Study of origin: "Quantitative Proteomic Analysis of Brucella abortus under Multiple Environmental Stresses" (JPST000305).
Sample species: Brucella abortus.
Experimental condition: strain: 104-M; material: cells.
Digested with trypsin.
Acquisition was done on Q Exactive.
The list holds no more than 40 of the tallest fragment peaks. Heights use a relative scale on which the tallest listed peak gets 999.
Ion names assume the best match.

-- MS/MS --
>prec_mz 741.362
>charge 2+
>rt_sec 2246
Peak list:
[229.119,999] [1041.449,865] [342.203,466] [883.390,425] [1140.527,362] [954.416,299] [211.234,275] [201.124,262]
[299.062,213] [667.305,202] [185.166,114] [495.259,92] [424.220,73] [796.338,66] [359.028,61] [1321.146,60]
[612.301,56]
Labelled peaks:
y4: 424.220
y5 +A: 495.259
y7 +GD: 667.305
y9 +SE: 883.390
y10 +A: 954.416
y11 +S: 1041.449
y12 +V: 1140.527
b2 +VE: 229.119
b3 +L: 342.203
a2: 201.124
Interpretation: VELVSASEGDAGGYK
Probability: 0.99
Runners-up: none found
Mods: none
Monoisotopic mass: 1480.7046 Da
Intensity explained: 83%
Bond coverage: 8 of 14